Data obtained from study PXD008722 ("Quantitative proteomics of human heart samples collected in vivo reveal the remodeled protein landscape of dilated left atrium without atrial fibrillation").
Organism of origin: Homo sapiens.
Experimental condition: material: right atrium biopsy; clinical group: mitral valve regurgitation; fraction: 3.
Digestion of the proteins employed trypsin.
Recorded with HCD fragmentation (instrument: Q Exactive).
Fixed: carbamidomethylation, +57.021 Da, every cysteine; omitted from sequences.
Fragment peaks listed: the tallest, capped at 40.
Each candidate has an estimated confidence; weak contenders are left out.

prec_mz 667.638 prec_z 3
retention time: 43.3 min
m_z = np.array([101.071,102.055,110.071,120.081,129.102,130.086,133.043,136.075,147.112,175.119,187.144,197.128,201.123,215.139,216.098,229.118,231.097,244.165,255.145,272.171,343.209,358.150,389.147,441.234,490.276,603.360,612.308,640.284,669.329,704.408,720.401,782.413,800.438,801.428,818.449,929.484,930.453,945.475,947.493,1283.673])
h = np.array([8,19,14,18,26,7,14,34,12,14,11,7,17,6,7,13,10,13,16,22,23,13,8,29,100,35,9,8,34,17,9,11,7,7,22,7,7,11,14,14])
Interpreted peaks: 175.12 -> y1 +R; 272.17 -> y2 +P; 343.21 -> y3 +A; 490.28 -> y4 +F; 603.36 -> y5 +I; 704.41 -> y6 +T; 818.45 -> y7 +N; 947.49 -> y8 +E; 229.12 -> b2 +LD; 389.15 -> b3 +C; 255.15 -> y2-NH3; 800.44 -> y7-H2O; 801.43 -> y7-NH3; 929.48 -> y8-H2O; 201.12 -> a2; 187.14 -> internal TI-CO; 197.13 -> internal TI-H2O; 215.14 -> internal TI; 216.10 -> internal SQ; 231.10 -> internal TE; 101.07 -> Q immonium; 102.06 -> E immonium; 120.08 -> F immonium; 133.04 -> C(cam) immonium; 136.08 -> Y immonium
Putative peptide: LDCSQGYTEENTIFAPR
Conf.: almost certain
Other candidates: none
Formula: C85H129N23O31S
Calculated monoisotopic mass: 1999.8946 Da
Explained intensity: 68%
Taxon: Homo sapiens
Neutral mass: 1999.892 Da
Order not shown by the fragments: L1-D2, S4-E9